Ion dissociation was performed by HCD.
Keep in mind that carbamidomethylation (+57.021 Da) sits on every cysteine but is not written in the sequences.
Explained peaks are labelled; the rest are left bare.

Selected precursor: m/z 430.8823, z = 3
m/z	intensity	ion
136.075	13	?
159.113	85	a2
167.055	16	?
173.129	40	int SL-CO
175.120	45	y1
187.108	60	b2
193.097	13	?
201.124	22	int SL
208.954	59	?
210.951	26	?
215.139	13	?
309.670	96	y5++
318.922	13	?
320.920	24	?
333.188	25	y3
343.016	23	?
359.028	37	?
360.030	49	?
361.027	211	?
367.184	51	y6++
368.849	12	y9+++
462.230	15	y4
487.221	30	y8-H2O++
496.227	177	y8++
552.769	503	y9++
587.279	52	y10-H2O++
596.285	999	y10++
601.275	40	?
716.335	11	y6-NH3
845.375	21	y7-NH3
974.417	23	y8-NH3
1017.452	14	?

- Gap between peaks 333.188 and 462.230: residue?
  The difference is 129.042, which corresponds to glutamate (E), residue mass 129.043.

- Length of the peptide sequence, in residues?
  11 residues long.

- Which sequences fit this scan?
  {"VSLEEDRESAR": 0.99}